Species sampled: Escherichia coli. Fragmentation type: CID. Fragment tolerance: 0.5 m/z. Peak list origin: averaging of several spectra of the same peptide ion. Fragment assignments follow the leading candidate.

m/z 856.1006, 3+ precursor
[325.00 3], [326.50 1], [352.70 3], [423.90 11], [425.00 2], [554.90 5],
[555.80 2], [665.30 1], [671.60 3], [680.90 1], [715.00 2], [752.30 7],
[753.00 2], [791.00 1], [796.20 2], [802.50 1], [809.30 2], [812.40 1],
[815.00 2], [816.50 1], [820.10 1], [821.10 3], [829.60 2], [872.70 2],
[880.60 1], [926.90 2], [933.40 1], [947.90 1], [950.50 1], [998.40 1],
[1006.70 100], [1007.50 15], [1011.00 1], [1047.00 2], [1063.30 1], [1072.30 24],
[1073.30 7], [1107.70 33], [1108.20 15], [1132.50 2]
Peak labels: 325.00 a4, 352.70 b4, 423.90 b5, 425.00 b5 M+1, 554.90 b6, 715.00 y20+++, 752.30 y14++, 1006.70 y19++, 1072.30 y20++, 1107.70 y21++
Putative peptide: Q[Gln->pyro-Glu]AGIAMPQVAIYHAPDINAFATGAR
Match probability: 90%
Mods: cyclisation to pyroglutamate on Q1
Monoisotopic mass: 2565.2798 Da
Share of listed intensity explained: 70%
Protein: Protease HtpX (htpX, P23894)
Stretches of unproven order: Q1-I4, P7-I11, Y12-R25